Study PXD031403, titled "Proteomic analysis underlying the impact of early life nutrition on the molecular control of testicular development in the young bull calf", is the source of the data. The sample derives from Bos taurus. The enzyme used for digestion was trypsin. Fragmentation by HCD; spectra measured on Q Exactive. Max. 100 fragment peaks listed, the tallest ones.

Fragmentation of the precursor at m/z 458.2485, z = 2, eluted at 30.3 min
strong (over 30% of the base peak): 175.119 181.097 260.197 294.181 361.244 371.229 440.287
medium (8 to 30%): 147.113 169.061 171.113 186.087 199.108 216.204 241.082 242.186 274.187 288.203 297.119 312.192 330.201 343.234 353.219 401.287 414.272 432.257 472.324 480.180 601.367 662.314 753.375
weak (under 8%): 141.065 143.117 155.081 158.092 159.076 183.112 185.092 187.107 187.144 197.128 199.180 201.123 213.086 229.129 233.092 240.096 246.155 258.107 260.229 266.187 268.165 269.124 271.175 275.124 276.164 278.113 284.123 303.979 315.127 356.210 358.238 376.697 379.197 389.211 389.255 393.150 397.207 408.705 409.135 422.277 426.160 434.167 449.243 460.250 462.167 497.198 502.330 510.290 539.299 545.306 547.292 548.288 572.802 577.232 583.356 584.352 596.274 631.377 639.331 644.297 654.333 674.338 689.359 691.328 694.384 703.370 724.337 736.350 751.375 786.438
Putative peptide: EGQEAILR, near certain, 98%
Chemical formula: C38H66N12O14
Explained intensity: 20%
Backbone bonds with an ion: 6 of 7
From protein: m7GpppX diphosphatase (DCPS, Q8MJJ7)
Location: 247-254
Residues the ladder does not order: G2-Q3
Fragment ions:
mz,ion
175.12,y1
288.20,y2
401.29,y3
472.32,y4
601.37,y5
786.44,y7
315.13,b3
158.09,y1-17
271.18,y2-17
583.36,y5-18
356.21,y6-18(2+)
169.06,b2-18
297.12,b3-18
426.16,b4-18
497.20,b5-18
159.08,a2
449.24,precursor-18(2+)
Probably mixed in: YNELSYK/2 at m/z 458.72, with y1 147.11, b2 278.11, y3 397.21, y4 510.29, y5 639.33, y6 753.38